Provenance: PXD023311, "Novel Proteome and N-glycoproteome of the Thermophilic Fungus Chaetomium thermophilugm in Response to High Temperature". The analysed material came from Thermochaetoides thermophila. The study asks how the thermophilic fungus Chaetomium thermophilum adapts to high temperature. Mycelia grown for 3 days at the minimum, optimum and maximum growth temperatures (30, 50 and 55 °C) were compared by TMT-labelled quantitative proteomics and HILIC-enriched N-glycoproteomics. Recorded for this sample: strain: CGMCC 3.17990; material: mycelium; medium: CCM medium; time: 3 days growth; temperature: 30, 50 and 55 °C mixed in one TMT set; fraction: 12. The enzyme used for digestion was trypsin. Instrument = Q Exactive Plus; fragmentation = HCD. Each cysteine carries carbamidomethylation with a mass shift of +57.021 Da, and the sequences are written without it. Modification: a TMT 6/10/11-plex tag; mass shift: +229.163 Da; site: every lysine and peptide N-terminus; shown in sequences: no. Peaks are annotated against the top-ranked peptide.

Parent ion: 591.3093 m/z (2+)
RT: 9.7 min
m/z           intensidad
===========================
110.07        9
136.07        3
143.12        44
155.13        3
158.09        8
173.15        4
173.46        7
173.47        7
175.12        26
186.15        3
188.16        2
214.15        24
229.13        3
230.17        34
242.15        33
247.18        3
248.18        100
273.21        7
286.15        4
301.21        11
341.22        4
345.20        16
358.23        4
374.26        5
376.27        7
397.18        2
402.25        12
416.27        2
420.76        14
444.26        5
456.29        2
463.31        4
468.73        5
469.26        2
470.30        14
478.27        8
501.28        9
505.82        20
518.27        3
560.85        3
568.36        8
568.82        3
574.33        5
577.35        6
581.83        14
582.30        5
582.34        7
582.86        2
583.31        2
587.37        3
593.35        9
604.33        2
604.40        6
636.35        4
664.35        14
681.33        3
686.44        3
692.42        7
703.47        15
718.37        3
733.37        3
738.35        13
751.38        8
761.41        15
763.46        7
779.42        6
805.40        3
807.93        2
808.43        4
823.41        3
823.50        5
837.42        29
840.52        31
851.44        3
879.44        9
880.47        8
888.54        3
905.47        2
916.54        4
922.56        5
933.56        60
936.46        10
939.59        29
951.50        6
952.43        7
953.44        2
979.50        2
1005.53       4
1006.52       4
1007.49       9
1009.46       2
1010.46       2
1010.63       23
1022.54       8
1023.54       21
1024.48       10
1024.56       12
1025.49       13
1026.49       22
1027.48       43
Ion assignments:
175.12,y1 +R
518.27,y5
681.33,y6 +Y
738.35,y7 +G
837.42,y8 +V
345.20,b1 +D
444.26,b2 +V
501.28,b3 +G
664.35,b4 +Y
751.38,b5 +S
879.44,b6 +Q
936.46,b7 +G
1007.49,b8 +A
158.09,y1-NH3
229.13,y2-NH3
286.15,y3-NH3
733.37,b5-H2O
416.27,a2
636.35,a4
851.44,a6
979.50,a8
582.30,precursor-H2O²⁺
136.07,Y immonium
230.17,whole tag
Best match: DVGYSQGAR
ID confidence: high, 99%
PTMs: only the fixed ones; Molecular formula: C47[13C]4H81N14[15N]O17; Mass error: +0.1 ppm; Matched intensity: 21%; Cleavages seen: 8 of 8; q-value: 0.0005; Protein's organism: Chaetomium thermophilum; Observed mass: 1180.604 Da; Order taken from the database: none